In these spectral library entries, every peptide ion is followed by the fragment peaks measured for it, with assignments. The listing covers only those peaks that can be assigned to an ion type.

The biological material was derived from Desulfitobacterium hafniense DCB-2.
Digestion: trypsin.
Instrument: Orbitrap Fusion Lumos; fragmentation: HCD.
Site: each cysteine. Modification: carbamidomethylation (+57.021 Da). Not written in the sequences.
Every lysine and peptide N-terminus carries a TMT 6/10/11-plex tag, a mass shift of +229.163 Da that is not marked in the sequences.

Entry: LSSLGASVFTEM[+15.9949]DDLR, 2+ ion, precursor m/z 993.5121
{1293.617, 10} y12-CH4SO M+1, {1292.613, 7} y12-CH4SO, {1091.634, 5} b9, {944.565, 9} b8, {926.555, 6} b8-H2O
{916.571, 5} a8, {845.497, 17} b7, {827.486, 5} b7-H2O, {758.464, 15} b6, {730.469, 6} a6
{687.427, 14} b5, {630.405, 10} b4, {602.411, 6} a4, {601.297, 5} y5-CH4SO, {517.321, 21} b3
{499.311, 5} b3-H2O, {489.326, 8} a3, {430.289, 13} b2, {403.232, 19} y3, {343.256, 18} b1
{315.261, 17} a1, {288.204, 100} y2, {271.177, 7} y2-NH3, {230.171, 62} whole tag, {175.120, 26} y1
{158.093, 6} y1-NH3, {120.081, 5} immonium F
Probability correct: 0.99

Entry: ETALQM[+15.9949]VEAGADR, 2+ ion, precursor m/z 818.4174
{1213.621, 30} y12-CH4SO, {1112.574, 18} y11-CH4SO, {1083.593, 12} b8-CH4SO, {1041.536, 17} y10-CH4SO, {954.550, 10} b7-CH4SO
{928.452, 14} y9-CH4SO, {855.481, 29} b6-CH4SO, {800.393, 16} y8-CH4SO, {786.418, 100} precursor-CH4SO++, {772.444, 47} b5
{744.449, 13} a5, {717.355, 13} y7, {644.385, 50} b4, {618.287, 8} y6, {616.390, 13} a4
{531.300, 56} b3, {503.305, 15} a3, {489.244, 41} y5, {460.263, 29} b2, {432.268, 10} a2
{418.206, 9} y4, {359.215, 34} b1, {331.220, 22} a1, {273.120, 14} y2-NH3, {230.171, 40} whole tag
{175.120, 60} y1, {158.093, 10} y1-NH3
Probability correct: 0.99